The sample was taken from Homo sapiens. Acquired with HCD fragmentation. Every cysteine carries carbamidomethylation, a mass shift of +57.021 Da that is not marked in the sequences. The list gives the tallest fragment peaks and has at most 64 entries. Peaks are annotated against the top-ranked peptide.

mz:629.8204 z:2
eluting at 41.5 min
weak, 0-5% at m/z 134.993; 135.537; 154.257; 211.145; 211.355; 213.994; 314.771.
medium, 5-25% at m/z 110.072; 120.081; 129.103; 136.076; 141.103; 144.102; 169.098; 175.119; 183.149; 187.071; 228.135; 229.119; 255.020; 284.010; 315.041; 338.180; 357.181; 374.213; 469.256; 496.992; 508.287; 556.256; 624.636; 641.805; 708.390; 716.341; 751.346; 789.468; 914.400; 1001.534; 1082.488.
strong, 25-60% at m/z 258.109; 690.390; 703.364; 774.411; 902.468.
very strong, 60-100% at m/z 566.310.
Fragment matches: 175.119 y1 +R, 469.256 y3 +FF, 566.310 y4 +P, 703.364 y5 +H, 774.411 y6 +A, 902.468 y7 +Q, 1001.534 y8 +V, 258.109 b3 +AGE, 357.181 b4 +V, 187.071 internal-GE, 228.135 internal-VQ, 229.119 internal-EV, 110.072 imm H, 120.081 imm F
First choice: AGEVQAHPFFR
How sure: 99%
Modifications: none
Calculated monoisotopic mass: 1257.6255 Da
Source protein: Ribosomal protein S6 kinase beta-1 (RPS6KB1, P23443)
Location: 343-353
Organism: Homo sapiens
Residues whose order the peaks leave open: A1-E3